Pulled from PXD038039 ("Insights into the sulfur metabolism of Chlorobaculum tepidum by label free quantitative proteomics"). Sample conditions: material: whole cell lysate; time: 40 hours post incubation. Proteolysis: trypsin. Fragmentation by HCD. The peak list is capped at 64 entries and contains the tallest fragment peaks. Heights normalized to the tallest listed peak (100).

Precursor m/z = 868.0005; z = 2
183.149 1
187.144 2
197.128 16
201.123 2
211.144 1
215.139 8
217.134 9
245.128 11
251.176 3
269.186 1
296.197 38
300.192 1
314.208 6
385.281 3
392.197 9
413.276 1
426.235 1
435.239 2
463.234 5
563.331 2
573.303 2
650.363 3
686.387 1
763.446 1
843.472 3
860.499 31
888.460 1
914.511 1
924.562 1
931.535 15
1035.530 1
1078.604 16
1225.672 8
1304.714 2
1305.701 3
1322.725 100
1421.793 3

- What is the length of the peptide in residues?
  Its length is 16 residues.

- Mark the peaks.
  183.15 is int(PL-CO) | 187.14 is a2 | 197.13 is b2-H2O | 201.12 is int(TV) | 211.14 is int(PL) | 215.14 is b2 | 217.13 is int(PF-CO) | 245.13 is int(PF) | 296.20 is b3-H2O | 300.19 is int(TVV) | 314.21 is b3 | 385.28 is a4 | 392.20 is int(PFF) | 413.28 is b4 | 426.24 is int(PLSGA) | 463.23 is int(PFFA) | 563.33 is y5 | 573.30 is int(PLSGAF) | 650.36 is y6 | 763.45 is y7 | 843.47 is y8-NH3 | 860.50 is y8 | 914.51 is y9-NH3 | 931.54 is y9 | 1078.60 is y10 | 1225.67 is y11 | 1304.71 is y12-H2O | 1305.70 is y12-NH3 | 1322.73 is y12 | 1421.79 is y13

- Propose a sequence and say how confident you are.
  - LTVVPFFAPLSGAFIR (very strong)

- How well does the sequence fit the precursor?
  Calculated m/z: 868.0007; error: -0.2 ppm.

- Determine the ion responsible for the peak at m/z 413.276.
  m/z 413.276 is due to b4, that is, the first 4 residues (LTVV), charge 1+.

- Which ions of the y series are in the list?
  y5, y6, y7, y8, y9, y10, y11, y12 and y13.

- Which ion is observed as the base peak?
  m/z 1322.725: y12, the last 12 residues (PFFAPLSGAFIR), charge 1+.